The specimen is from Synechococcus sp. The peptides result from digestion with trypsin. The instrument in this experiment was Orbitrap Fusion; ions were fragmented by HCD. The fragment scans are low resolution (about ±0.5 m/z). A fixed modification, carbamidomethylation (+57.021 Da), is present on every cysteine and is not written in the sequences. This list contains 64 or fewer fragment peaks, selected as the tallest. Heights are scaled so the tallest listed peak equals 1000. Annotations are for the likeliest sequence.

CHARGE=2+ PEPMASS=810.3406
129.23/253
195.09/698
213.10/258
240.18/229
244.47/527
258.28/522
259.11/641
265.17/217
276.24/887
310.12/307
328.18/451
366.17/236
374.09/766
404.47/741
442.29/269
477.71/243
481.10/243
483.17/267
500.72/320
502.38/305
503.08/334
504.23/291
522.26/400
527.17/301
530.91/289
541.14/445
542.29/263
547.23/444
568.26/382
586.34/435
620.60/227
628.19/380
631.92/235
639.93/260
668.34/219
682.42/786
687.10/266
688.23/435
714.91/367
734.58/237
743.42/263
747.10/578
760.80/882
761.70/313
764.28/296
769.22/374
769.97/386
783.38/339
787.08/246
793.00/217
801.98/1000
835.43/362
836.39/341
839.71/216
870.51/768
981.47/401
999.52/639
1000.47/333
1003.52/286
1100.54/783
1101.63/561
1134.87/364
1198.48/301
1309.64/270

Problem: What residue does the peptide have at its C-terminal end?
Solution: Lysine (K)

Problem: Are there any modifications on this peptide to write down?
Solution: Yes, as follows: oxidation on M2.

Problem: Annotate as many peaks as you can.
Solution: y1-H2O at 129.23, b2-NH3 at 259.11, y2 at 276.24, y3 at 404.47, y5 at 682.42, y6 at 783.38, y7 at 870.51, y8 at 999.52, y8 isotope at 1000.47, y9 at 1100.54, y9 isotope at 1101.63, b10-H2O at 1198.48

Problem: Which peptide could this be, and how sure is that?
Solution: QM[Oxidation]DETESTYDKEK, 99%

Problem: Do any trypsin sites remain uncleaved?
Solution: No cut occurred after K11, so the count is 1.